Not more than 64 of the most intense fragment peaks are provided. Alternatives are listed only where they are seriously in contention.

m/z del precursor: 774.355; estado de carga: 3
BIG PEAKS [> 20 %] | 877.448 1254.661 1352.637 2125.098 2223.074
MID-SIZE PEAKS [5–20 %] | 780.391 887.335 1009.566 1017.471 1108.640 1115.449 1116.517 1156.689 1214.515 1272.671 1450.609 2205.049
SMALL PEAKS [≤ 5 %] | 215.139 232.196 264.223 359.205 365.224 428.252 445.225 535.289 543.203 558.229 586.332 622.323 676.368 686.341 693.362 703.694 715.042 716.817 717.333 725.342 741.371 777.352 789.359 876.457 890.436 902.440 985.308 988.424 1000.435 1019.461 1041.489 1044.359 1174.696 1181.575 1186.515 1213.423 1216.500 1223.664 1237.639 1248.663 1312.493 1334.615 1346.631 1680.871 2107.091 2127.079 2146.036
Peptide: S[+79.9663]R[+6.0201]SGS[+79.9663]SQELDVK[+4.0251]PSASPQER[+6.0201], probability 0.40; else S[+79.9663]R[+6.0201]S[+79.9663]GSSQELDVK[+4.0251]PSASPQER[+6.0201], probability 0.35; else SR[+6.0201]S[+79.9663]GS[+79.9663]SQELDVK[+4.0251]PSASPQER[+6.0201], probability 0.10; else S[+79.9663]R[+6.0201]SGSS[+79.9663]QELDVK[+4.0251]PSASPQER[+6.0201], probability 0.05
Same sequence; the site is what is uncertain.
Protein: Serine/arginine repetitive matrix protein 2 (SRRM2, Q9UQ35)
Neutral mass: 2320.043 Da
Annotated peaks, taking the likeliest candidate:
| m/z | ion |
|---|---|
| 535.289 | y(4) |
| 543.203 | b(5)-H3PO4 |
| 558.229 | b(10)-H3PO4 2+ |
| 622.323 | y(5) |
| 693.362 | y(6) |
| 780.391 | y(7) |
| 877.448 | y(8) |
| 887.335 | b(8)-H3PO4 |
| 985.308 | b(8) |
| 1000.435 | b(9)-H3PO4 |
| 1009.566 | y(9) |
| 1108.640 | y(10) |
| 1115.449 | b(10)-H3PO4 |
| 1213.423 | b(10) |
| 1214.515 | b(11)-H3PO4 |
| 1223.664 | y(11) |
| 1312.493 | b(11) |
| 1346.631 | b(12)-H3PO4 |
| 1680.871 | y(15) |

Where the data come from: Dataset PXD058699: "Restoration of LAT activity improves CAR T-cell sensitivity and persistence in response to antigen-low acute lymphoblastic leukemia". The sample analysed here came from Homo sapiens. Digest: trypsin. These spectra were measured on Q Exactive HF-X. Multiply charged fragments may be listed at their singly charged m/z, since the data were charge-deconvoluted.